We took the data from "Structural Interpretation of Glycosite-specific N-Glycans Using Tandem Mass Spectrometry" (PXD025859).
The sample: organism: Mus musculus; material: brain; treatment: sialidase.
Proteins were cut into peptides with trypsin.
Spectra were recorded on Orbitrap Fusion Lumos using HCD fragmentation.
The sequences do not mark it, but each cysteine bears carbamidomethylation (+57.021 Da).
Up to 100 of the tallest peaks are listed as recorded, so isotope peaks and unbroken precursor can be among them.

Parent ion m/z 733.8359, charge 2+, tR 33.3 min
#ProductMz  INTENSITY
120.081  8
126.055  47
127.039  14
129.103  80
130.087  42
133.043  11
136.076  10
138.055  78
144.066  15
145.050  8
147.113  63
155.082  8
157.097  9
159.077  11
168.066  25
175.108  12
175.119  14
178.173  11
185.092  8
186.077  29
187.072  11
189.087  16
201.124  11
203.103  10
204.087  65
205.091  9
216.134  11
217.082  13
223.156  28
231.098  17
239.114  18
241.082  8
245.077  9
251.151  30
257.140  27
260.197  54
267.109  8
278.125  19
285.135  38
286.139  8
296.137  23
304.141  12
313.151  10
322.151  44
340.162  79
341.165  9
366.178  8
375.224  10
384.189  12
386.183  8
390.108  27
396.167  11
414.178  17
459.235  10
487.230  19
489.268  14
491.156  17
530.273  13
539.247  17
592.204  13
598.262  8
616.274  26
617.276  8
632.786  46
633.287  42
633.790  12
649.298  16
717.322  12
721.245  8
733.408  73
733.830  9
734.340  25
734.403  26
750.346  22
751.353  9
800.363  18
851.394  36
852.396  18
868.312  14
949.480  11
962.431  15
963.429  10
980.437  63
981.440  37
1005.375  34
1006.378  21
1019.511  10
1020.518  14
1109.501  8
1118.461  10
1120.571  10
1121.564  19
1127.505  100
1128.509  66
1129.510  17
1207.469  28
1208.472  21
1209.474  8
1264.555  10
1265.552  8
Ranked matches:
1) TTHFETTCNDIK	99%
Modified residues: only the fixed ones; Bonds covered: 10 of 11; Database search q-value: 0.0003; Measured neutral mass: 1465.657 Da; Peptide ends: one end was not made by the enzyme; Residues the ladder does not order: none
Interpreted peaks:
imm F 120.081
y1-H2O 129.103
y1-NH3 130.087
imm C(cam) 133.043
y1 147.113
a2 175.108
b2-H2O 185.092
b2 203.103
internal ET 231.098
internal TH 239.114
internal HF-CO 257.140
y2 260.197
internal HF 285.135
internal HF M+1 286.139
b3-H2O 322.151
b3 340.162
b3 M+1 341.165
y3 375.224
internal THF 386.183
internal CND 390.108
internal HFE-H2O 396.167
internal HFE 414.178
a4 459.235
b4 487.230
y4 489.268
internal TCND 491.156
b5-H2O 598.262
b5 616.274
b5 M+1 617.276
y10^2+ 632.786
y10^2+ M+1 633.287
y10^2+ M+2 633.790
y5 649.298
b6 717.322
precursor^2+ 733.830
y6 750.346
y6 M+1 751.353
b7-H2O 800.363
y7 851.394
y7 M+1 852.396
y8-H2O 962.431
y8-H2O M+1 963.429
y8 980.437
y8 M+1 981.440
y9-H2O 1109.501
y9 1127.505
y9 M+1 1128.509
y9 M+2 1129.510
b10 1207.469
b10 M+1 1208.472
b10 M+2 1209.474
y10 1264.555
y10 M+1 1265.552